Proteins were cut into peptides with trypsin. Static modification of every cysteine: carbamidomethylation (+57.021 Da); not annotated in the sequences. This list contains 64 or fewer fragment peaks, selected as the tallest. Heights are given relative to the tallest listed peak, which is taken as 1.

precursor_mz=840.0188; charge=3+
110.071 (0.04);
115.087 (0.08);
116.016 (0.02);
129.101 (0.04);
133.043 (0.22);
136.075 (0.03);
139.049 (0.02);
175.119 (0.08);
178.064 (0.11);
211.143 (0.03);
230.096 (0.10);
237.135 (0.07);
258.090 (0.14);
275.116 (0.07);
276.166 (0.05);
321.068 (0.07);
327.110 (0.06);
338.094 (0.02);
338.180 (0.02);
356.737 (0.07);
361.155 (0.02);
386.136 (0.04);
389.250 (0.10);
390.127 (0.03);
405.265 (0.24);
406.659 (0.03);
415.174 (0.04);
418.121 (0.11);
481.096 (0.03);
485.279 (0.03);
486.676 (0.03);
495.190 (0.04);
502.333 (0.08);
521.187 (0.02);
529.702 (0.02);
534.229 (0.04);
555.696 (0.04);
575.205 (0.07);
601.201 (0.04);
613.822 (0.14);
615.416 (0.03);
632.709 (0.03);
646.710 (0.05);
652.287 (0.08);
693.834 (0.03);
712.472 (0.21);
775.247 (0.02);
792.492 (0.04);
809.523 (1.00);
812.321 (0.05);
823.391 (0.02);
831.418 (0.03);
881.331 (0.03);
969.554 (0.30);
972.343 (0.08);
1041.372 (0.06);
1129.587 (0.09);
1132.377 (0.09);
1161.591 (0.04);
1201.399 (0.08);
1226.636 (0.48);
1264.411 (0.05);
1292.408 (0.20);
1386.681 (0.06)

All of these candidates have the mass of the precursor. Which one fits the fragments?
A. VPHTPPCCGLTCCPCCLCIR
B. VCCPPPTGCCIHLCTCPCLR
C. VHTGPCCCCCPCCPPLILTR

Option C. Compare the matched b and y ions: 1 for A, 1 for B and 27 for C.

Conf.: firm
What each peak is: imm H at 110.071; imm C(cam) at 133.043; y1 at 175.119; internal-PL at 211.143; internal-PC-28 at 230.096; b2 at 237.135; internal-PC at 258.090; y2 at 276.166; internal-CC at 321.068; b3 at 338.180; y6(2+) at 356.737; y3 at 389.250; y7(2+) at 405.265; b7(2+) at 406.659; internal-PCC at 418.121; internal-CCC at 481.096; y8(2+) at 485.279; b8(2+) at 486.676; y4 at 502.333; y10(2+) at 613.822; y5 at 615.416; b10(2+) at 646.710; b6 at 652.287; y11(2+) at 693.834; y6 at 712.472; b12(2+) at 775.247; y7-17 at 792.492; y7 at 809.523; b7 at 812.321; y8 at 969.554; b8 at 972.343; y9 at 1129.587; b9 at 1132.377; y10 at 1226.636; a10 at 1264.411; b10 at 1292.408; y11 at 1386.681